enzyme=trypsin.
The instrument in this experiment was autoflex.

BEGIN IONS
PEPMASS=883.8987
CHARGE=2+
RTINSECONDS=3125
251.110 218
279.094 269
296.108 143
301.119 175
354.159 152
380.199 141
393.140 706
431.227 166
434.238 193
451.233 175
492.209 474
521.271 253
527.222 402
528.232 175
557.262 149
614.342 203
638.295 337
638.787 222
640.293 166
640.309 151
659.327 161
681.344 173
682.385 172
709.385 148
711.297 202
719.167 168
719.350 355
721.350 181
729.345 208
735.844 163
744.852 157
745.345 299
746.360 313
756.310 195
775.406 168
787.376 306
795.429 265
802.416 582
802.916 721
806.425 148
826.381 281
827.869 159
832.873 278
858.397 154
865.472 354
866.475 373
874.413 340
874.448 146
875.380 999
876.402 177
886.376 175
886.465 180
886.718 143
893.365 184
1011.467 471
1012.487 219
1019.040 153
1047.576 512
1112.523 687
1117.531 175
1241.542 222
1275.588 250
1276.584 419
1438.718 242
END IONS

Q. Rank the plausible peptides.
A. DYNVYTHSFLC[Carbamidomethyl]YGK
Certainty: 0.99

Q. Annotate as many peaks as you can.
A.
527.22,y4
640.31,y5
787.38,y6
874.41,y7
1011.47,y8
1112.52,y9
1275.59,y10
638.30,y10^2
744.85,y12^2
826.38,y13^2
279.09,b2
393.14,b3
492.21,b4
756.31,b6
893.37,b7
735.84,y12-H2O^2
875.38,precursor-NH3^2

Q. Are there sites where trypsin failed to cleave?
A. Count: 0.

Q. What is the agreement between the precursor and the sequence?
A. Calc. m/z 883.8958, error +3.3 ppm.

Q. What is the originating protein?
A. Ectonucleoside triphosphate diphosphohydrolase 1 (ENTPD1, P49961), residues 245 to 258.